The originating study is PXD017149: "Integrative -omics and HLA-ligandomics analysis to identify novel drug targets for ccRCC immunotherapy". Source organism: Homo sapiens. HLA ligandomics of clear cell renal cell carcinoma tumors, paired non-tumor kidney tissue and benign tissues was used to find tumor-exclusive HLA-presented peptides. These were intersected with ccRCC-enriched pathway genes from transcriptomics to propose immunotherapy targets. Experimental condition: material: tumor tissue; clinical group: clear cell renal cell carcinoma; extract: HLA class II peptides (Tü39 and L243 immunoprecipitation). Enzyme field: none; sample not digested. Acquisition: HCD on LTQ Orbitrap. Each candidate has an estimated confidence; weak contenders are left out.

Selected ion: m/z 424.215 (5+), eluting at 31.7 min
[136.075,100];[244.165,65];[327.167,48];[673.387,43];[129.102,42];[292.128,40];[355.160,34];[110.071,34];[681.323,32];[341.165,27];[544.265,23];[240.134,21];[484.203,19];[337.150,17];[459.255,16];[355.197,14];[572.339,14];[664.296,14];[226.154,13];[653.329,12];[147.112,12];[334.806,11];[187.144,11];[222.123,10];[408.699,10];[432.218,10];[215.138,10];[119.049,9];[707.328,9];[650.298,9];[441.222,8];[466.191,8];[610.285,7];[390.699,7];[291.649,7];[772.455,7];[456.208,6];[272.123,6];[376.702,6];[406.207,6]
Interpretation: EKDEYACRVNHVTLSQPK (0.90)
Mods: none
Formula: C90H145N27O30S
Share of listed intensity explained: 59%
Bond coverage: 6 of 17
Precursor neutral mass: 2116.039 Da
Residues whose order the peaks leave open: E1-H11, S15-Q16
Fragment annotation: 110.071 imm. H | 129.102 y1-H2O | 136.075 imm. Y | 147.112 y1 | 187.144 internal TL-CO | 215.138 internal TL | 226.154 y2-H2O | 240.134 b2-H2O | 244.165 y2 | 355.160 b3-H2O | 355.197 y3-NH3 | 459.255 y4 | 484.203 b4-H2O | 572.339 y5 | 664.296 b11-H2O(2+) | 673.387 y6 | 772.455 y7